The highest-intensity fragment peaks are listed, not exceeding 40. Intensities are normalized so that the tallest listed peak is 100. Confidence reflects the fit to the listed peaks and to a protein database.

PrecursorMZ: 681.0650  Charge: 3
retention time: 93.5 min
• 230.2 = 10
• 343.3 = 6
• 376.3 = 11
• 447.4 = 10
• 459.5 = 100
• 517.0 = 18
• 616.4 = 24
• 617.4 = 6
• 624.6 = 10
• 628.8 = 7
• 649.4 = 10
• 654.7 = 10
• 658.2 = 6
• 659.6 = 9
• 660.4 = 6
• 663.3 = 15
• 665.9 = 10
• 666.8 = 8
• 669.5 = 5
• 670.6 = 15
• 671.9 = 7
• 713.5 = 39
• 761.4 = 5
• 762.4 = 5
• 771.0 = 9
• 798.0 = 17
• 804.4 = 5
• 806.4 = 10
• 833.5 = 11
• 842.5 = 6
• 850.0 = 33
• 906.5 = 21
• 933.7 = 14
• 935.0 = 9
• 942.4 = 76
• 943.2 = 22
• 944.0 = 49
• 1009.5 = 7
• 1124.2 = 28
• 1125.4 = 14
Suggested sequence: [TMT6plex]-LSADTYEDLK[TMT6plex]AK[TMT6plex], very strong, 99%
PTMs: a TMT 6/10/11-plex tag on the N-terminus, a TMT 6/10/11-plex tag on K10 and a TMT 6/10/11-plex tag on K12 | Formula: C83[13C]12H156N17[15N]3O28 | Monoisotopic mass: 2040.1712 Da | Share of listed intensity explained: 45% | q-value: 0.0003 | From protein: C-Maf-inducing protein (CMIP, Q8IY22) | Species: Homo sapiens | Neutral mass: 2040.173 Da | Residues whose order the peaks leave open: Y6-E7
Interpreted peaks: 343.3 is b1, 376.3 is y1, 447.4 is y2, 459.5 is y4^2, 517.0 is y5^2, 616.4 is b4, 617.4 is b4 M+1, 663.3 is y7^2, 713.5 is y8^2, 771.0 is y9^2, 804.4 is y3, 806.4 is y10^2, 833.5 is b11^2, 850.0 is y11^2, 1009.5 is b7

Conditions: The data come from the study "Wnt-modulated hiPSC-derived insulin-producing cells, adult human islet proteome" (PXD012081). Material from Homo sapiens was analysed. Sample conditions: run type: fraction series; material: hiPSC-derived pancreatic endocrine cells and adult pancreatic islets (mixed in TMT pool); extract: basic pH reversed-phase peptide fraction. The enzyme used for digestion was trypsin. Instrument = Orbitrap Fusion; fragmentation = CID. Low-resolution MS/MS; allow 0.5 m/z on fragment masses.